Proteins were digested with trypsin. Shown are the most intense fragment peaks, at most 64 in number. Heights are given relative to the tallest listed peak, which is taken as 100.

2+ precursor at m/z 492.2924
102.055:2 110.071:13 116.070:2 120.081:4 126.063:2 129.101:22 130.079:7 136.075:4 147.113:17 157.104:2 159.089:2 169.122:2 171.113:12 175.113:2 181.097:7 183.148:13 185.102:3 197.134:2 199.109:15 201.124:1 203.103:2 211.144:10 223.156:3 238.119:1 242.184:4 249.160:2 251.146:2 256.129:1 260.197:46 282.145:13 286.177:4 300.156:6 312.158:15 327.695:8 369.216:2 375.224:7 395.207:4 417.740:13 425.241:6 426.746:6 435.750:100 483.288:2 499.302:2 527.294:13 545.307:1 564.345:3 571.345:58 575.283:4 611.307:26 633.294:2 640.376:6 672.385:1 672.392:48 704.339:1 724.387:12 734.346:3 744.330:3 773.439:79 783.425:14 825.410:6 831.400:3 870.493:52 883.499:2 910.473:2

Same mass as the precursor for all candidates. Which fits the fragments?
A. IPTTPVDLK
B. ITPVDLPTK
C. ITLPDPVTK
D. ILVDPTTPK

A

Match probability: 99%
Fragment annotation: 147.113 = y1; 260.197 = y2; 375.224 = y3; 571.345 = y5; 286.177 = y5²⁺; 672.392 = y6; 773.439 = y7; 870.493 = y8; 435.750 = y8²⁺; 211.144 = b2; 724.387 = b7; 129.101 = y1-H2O; 242.184 = y2-H2O; 327.695 = y6-H2O²⁺; 426.746 = y8-H2O²⁺; 183.148 = a2; 483.288 = precursor-H2O²⁺; 171.113 = int(PT-CO); 181.097 = int(PT-H2O); 199.109 = int(PT); 203.103 = int(TT); 282.145 = int(PTT-H2O); 300.156 = int(PTT); 312.158 = int(PVD); 425.241 = int(PVDL); 611.307 = int(PTTPVD)